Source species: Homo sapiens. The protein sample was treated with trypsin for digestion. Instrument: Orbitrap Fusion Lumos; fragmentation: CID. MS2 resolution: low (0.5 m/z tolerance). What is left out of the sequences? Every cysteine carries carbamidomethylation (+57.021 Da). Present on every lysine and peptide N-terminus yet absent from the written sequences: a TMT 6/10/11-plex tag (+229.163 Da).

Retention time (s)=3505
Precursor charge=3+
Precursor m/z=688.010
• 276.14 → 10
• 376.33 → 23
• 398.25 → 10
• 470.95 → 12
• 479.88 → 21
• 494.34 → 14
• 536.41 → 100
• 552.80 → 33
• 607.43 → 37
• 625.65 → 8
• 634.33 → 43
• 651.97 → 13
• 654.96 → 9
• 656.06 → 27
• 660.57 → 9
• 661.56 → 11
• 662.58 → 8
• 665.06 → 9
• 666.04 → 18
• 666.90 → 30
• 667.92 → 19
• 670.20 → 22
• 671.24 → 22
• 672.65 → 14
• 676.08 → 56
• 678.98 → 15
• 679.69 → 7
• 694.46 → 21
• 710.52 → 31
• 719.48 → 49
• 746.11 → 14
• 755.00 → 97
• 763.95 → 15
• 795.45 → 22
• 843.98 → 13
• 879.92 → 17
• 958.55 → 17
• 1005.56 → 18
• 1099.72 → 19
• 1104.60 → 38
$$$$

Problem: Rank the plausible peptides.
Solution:
  SLDSNDSGVYTSACK, 0.99

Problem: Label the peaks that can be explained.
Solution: 376.33 y1; 398.25 y5++; 479.88 y6++; 494.34 b8-H2O++; 536.41 y2; 552.80 b9++; 607.43 y3; 625.65 b10-H2O++; 634.33 b10++; 676.08 b11-H2O++; 694.46 y4; 719.48 b12-H2O++; 755.00 b13-H2O++; 763.95 b13++; 795.45 y5; 843.98 b14++; 958.55 y6; 1005.56 b8; 1104.60 b9